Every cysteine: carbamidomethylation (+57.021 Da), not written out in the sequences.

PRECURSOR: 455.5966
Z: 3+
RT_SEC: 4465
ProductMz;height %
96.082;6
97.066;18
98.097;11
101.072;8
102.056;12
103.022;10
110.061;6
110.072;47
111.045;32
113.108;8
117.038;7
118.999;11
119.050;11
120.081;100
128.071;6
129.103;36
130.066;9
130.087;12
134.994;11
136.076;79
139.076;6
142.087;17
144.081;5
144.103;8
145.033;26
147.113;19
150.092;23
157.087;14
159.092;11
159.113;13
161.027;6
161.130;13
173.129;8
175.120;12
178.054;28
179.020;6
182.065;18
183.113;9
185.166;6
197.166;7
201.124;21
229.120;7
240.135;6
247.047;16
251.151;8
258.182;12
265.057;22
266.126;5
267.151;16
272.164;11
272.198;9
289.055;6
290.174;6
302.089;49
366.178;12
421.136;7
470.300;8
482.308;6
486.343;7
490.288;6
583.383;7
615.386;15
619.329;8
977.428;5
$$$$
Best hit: KLLDIYESLE[Methyl]K, likely
Peak assignments: 102.056 [imm E], 129.103 [y1-H2O], 130.087 [y1-NH3], 136.076 [imm Y], 147.113 [y1], 272.164 [y2-H2O], 290.174 [y2], 470.300 [b4], 490.288 [y4], 583.383 [b5], 619.329 [y5]

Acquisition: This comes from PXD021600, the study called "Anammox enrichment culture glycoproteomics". Organisms in this study: Candidatus Kuenenia stuttgartensis and Candidatus Brocadia sapporoensis. The digestion used trypsin. Data were collected with HCD fragmentation on Q Exactive.